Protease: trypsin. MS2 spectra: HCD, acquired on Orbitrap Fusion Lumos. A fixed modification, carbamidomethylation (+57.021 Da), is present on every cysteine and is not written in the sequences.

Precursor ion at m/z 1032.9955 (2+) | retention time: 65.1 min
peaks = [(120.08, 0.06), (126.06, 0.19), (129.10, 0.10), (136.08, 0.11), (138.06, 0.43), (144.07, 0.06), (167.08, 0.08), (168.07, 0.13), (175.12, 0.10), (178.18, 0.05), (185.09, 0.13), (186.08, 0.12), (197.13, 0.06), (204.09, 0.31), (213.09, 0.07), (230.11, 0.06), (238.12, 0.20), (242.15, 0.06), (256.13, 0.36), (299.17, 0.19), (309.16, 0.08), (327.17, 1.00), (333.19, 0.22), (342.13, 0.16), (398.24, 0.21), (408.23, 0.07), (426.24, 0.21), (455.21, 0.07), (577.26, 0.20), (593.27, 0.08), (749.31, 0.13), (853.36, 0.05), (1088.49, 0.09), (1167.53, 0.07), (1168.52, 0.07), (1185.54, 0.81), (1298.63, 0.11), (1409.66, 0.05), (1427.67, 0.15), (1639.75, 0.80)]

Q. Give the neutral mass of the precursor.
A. With 1.00728 as the proton mass, (m/z − 1.00728) × 2 = 2063.976 Da.

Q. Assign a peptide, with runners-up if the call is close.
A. PSAAVPDEIPPLEGDEDASR
Reliability: confident, 99%

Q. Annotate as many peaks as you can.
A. 327.17 -> b4, 1185.54 -> y11, 1639.75 -> y15, 256.13 -> b3, 333.19 -> y3, 398.24 -> a5, 426.24 -> b5, 577.26 -> y5, 238.12 -> b3-H2O, 299.17 -> a4, 342.13 -> int(PDE), 1427.67 -> y13, 749.31 -> y7, 185.09 -> b2, 1298.63 -> y12, 175.12 -> y1, 1088.49 -> y10, 593.27 -> y11(2+), 309.16 -> b4-H2O, 167.08 -> b2-H2O, 1168.52 -> y11-NH3, 213.09 -> int(PD), 455.21 -> int(PDEI), 408.23 -> b5-H2O, 1167.53 -> y11-H2O, 197.13 -> int(VP), 230.11 -> int(SAA), 242.15 -> int(AAV), 1409.66 -> y13-H2O

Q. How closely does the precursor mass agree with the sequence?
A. Against the calculated m/z of 1032.9896, the error is +5.7 ppm.

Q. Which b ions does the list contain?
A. b2, b3, b4 and b5.

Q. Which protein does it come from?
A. Heat shock protein HSP 90-beta (HSP90AB1, Q76LV1, Bos taurus), residues 700 to 719 (shared; other genes: 1).